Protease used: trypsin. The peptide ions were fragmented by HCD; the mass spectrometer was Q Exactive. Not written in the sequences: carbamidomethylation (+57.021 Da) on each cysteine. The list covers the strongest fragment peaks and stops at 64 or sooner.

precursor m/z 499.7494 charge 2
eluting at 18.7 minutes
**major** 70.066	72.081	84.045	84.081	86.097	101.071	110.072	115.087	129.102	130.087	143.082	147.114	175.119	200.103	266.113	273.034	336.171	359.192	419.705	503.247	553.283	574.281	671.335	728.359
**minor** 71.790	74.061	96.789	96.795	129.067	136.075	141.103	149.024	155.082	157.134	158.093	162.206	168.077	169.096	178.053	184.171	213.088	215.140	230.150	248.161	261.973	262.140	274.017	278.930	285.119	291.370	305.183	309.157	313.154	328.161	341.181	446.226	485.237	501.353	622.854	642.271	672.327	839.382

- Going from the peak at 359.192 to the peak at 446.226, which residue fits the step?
  Peak-to-peak difference 87.034; matches serine (S), residue mass 87.032.

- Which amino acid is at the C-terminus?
  The residue is lysine (K).

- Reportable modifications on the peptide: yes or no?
  No, none.

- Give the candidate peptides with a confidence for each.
  - AAQGPAGSPDK - very strong, 99%

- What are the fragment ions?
  147.114 [y1]; 262.140 [y2]; 359.192 [y3]; 446.226 [y4]; 503.247 [y5]; 574.281 [y6]; 671.335 [y7]; 336.171 [y7++]; 728.359 [y8]; 143.082 [b2]; 328.161 [b4]; 129.102 [y1-H2O]; 130.087 [y1-NH3]; 341.181 [y3-H2O]; 485.237 [y5-H2O]; 839.382 [y9-NH3]; 419.705 [y9-H2O++]; 115.087 [a2]; 129.067 [internal-AG]; 141.103 [internal-PA-CO]; 155.082 [internal-GP]; 169.096 [internal-PA]; 200.103 [internal-AQ]; 213.088 [internal-PD]; 70.066 [P immonium]; 84.045 [Q-NH3 immonium]; 84.081 [K-NH3 immonium]; 101.071 [Q immonium]

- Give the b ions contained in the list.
  b2 and b4.

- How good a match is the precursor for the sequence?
  The calculated value is m/z 499.7487, and the resulting error is +1.4 ppm.